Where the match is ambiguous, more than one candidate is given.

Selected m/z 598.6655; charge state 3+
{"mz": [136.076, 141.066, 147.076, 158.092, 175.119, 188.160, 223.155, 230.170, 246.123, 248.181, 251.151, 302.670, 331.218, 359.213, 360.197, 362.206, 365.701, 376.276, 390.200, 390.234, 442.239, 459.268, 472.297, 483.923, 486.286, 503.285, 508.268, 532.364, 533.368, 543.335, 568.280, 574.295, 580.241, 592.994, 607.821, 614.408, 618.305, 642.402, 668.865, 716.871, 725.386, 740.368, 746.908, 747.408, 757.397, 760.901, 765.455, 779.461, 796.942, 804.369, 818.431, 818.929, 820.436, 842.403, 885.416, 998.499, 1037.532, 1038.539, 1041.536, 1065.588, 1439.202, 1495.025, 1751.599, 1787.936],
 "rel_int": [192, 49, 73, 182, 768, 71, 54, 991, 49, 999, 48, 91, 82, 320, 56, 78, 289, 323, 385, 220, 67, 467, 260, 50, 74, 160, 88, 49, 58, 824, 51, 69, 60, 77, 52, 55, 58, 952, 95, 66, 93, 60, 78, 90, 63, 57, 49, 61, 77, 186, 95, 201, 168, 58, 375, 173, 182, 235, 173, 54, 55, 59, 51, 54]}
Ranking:
- [+229.1629]-EIAVHIGDRDNAVR | 0.99
Modified residues: a TMT 6/10/11-plex tag on the N-terminus | Elemental formula: C73[13C]4H129N24[15N]O24 | Precursor error: -0.0 ppm | Share of listed intensity explained: 57% | From protein: Cytoskeleton-associated protein 5 (CKAP5, Q14008) | Protein's organism: Homo sapiens
Explained peaks:
158.092 y1-NH3
175.119 y1
223.155 int(HI-CO)
230.170 cleaved tag
251.151 int(HI)
331.218 a1
359.213 b1
365.701 y6^2+
390.234 b5^2+
442.239 y4-NH3
459.268 y4
472.297 b2
508.268 y9^2+
543.335 b3
568.280 y10-NH3^2+
574.295 y5
592.994 parent-NH3^3+
614.408 a4
642.402 b4
716.871 b11-NH3^2+
725.386 b11^2+
760.901 b12^2+
779.461 b5
885.416 y8-NH3
998.499 y9-NH3

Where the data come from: Sample species: Homo sapiens. Sample details: material: lung tissue; clinical group: never-smoker lung adenocarcinoma without EGFR or ALK alteration; extract: tryptic peptides, high-pH reversed-phase fraction, global proteome; fraction: 6. Peptides were produced with trypsin as the protease. MS/MS on Q Exactive, fragmentation by HCD.